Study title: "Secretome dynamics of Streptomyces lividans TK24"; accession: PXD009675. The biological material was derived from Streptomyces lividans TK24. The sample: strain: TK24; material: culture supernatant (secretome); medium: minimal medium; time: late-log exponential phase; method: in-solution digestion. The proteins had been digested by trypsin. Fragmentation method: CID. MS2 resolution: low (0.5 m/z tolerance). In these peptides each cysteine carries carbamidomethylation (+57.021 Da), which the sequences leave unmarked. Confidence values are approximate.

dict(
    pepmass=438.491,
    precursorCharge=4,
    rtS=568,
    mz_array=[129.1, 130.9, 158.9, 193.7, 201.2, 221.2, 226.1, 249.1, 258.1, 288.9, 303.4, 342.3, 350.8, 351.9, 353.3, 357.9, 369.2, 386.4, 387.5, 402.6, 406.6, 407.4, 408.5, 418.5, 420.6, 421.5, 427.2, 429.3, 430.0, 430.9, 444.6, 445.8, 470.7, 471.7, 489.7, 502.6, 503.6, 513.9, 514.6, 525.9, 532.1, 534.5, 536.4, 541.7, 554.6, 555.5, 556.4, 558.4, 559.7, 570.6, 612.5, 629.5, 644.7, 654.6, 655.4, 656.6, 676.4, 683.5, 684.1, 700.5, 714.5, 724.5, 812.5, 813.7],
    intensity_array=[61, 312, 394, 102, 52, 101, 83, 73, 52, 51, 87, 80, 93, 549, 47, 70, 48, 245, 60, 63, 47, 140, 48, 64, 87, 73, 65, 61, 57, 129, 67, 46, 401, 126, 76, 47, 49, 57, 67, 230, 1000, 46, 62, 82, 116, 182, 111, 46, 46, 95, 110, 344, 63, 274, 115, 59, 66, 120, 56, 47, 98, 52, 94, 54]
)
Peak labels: 386.4 (y4), 193.7 (y4²⁺), 714.5 (y7 +AEK), 470.7 (y9²⁺ +PK), 570.6 (y11²⁺ +AE), 654.6 (y13²⁺ +PA), 532.1 (y15³⁺ +ER), 612.5 (b6), 342.3 (b7²⁺ +A), 812.5 (b8 +E), 525.9 (y10-H2O²⁺ or y15-H2O³⁺), 683.5 (b7 or b13²⁺), 387.5 (y4 isotope), 813.7 (b8 isotope)
Possible peptides: {"SAERPAAEPKAEKPAAK": "99%"}
Modifications: none | Chemical formula: C75H127N23O25 | Share of listed intensity explained: 37% | Protein match: Secreted protein (SLIV_22200, A0ABM5R4L6) | Protein's organism: Streptomyces lividans | Order not fixed by the main ion series: S1-A2, E3-R4, P5-A6, P9-K10, A11-K13, P14-K17